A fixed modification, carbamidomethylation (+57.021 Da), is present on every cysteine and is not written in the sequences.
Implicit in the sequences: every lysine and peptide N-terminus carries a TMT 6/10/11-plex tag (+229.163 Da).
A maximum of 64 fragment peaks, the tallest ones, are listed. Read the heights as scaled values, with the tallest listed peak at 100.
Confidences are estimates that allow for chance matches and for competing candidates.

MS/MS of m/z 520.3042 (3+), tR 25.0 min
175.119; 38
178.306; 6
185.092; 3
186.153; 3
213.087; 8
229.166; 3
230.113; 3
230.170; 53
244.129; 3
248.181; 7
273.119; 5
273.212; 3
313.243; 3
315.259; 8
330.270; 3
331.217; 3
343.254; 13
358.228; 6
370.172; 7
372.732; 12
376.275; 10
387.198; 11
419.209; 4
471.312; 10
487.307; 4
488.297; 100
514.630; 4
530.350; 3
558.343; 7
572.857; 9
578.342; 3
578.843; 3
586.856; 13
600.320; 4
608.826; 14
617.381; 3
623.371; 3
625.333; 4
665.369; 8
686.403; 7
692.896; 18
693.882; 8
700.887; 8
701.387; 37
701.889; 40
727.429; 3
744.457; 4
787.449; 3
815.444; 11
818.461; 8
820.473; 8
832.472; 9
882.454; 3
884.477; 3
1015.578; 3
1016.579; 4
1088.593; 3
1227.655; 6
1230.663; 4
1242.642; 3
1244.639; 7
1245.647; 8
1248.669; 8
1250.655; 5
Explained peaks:
y1 175.119
cleaved tag 230.170
y2-NH3 273.119
a1 315.259
b1 343.254
y3-NH3 370.172
y4²⁺ 372.732
y3 387.198
b2 471.312
parent-NH3³⁺ 514.630
a3 530.350
b3 558.343
b6-NH3²⁺ 578.342
b6-NH3²⁺ M+1 578.843
b6²⁺ 586.856
y8²⁺ 608.826
b4 686.403
b8²⁺ 692.896
y4-NH3 727.429
y4 744.457
a5 787.449
b5 815.444
y7 1088.593
Ranked matches:
- IQSQEKPDR | very high, 99%
Chemical formula: C61[13C]8H117N17[15N]2O21
Monoisotopic mass: 1557.8881 Da
Matched intensity: 40%
From protein: Aspartate--tRNA ligase, cytoplasmic (Dars1, Q922B2)
Protein's organism: Mus musculus

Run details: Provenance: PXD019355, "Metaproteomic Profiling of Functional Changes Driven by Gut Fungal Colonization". Source organism: Mus musculus. Proteolysis: trypsin. Recorded with HCD fragmentation (instrument: Orbitrap Fusion Lumos).